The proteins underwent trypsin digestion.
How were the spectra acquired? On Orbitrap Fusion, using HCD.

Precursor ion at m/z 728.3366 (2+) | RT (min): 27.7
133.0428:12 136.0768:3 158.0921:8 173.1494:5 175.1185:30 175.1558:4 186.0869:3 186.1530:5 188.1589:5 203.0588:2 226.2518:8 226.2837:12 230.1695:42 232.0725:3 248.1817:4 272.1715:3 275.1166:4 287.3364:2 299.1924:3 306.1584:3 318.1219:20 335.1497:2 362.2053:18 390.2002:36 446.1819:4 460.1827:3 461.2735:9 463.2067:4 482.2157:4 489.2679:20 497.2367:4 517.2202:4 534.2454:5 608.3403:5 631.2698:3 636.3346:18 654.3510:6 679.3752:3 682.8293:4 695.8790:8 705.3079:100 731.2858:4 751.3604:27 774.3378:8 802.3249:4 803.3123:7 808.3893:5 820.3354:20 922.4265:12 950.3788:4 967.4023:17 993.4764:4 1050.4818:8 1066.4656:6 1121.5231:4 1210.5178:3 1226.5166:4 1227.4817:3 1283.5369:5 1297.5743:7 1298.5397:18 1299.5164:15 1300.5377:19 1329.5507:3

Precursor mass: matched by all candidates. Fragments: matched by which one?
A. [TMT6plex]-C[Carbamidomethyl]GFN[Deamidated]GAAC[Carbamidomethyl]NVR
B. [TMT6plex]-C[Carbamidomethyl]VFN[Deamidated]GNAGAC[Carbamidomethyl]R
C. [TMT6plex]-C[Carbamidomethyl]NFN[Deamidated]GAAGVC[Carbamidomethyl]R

B ([TMT6plex]-C[Carbamidomethyl]VFN[Deamidated]GNAGAC[Carbamidomethyl]R).

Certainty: 99%
Explained peaks: 133.0428 = immonium C(cam), 158.0921 = y1-NH3, 175.1185 = y1, 186.0869 = internal NA, 230.1695 = tag ion, 232.0725 = internal AC[Carbamidomethyl], 318.1219 = y2-NH3, 335.1497 = y2, 362.2053 = a1, 390.2002 = b1, 446.1819 = y4-NH3, 461.2735 = a2, 463.2067 = y4, 489.2679 = b2, 517.2202 = y5-NH3, 534.2454 = y5, 608.3403 = a3, 636.3346 = b3, 705.3079 = y7, 751.3604 = b4, 803.3123 = y8-NH3, 808.3893 = b5, 820.3354 = y8, 922.4265 = b6, 950.3788 = y9-NH3, 967.4023 = y9, 1050.4818 = b8, 1066.4656 = y10, 1121.5231 = b9